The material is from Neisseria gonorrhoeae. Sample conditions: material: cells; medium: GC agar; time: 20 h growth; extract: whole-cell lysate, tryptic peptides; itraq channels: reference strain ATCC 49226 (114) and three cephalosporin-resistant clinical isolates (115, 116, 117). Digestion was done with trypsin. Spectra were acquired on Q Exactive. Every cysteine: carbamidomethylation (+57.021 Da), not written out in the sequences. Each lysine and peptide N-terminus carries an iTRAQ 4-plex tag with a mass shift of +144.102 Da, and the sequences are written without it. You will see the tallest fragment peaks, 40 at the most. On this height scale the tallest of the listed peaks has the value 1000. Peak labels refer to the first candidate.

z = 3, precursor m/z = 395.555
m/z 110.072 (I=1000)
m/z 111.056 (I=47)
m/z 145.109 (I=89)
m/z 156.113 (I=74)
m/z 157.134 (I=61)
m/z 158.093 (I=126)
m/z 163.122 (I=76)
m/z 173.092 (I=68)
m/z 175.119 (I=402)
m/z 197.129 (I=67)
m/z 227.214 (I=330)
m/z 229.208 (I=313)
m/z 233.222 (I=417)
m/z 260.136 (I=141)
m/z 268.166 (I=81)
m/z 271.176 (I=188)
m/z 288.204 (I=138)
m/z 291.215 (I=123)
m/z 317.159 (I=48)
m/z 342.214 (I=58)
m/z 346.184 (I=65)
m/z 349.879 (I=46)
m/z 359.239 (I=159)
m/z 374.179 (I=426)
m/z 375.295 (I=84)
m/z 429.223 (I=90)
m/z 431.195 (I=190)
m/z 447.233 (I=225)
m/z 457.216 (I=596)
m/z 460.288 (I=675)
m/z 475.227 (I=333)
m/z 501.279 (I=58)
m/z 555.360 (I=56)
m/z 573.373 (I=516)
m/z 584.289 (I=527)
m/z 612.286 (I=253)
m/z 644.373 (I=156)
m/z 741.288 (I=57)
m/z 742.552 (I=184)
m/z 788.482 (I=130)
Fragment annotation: y1 +R (175.119), y2 +L (288.204), y3 +A (359.239), y4 +T (460.288), y5 +L (573.373), b1 +D (260.136), b2 +G (317.159), b3 +G (374.179), b4 +T (475.227), b5 +H (612.286), y1-NH3 (158.093), y2-NH3 (271.176), y3-NH3 (342.214), y5-H2O (555.360), b4-H2O (457.216), a3 (346.184), a4 (447.233), a5 (584.289), TA internal (173.092), immonium H (110.072), intact tag (145.109)
Leading candidate: DGGTHLTALR
Estimated confidence: confident, 99%
Monoisotopic mass: 1183.6431 Da | Share of listed intensity explained: 70% | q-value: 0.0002 | Observed mass: 1183.643 Da | Residues the ladder does not order: none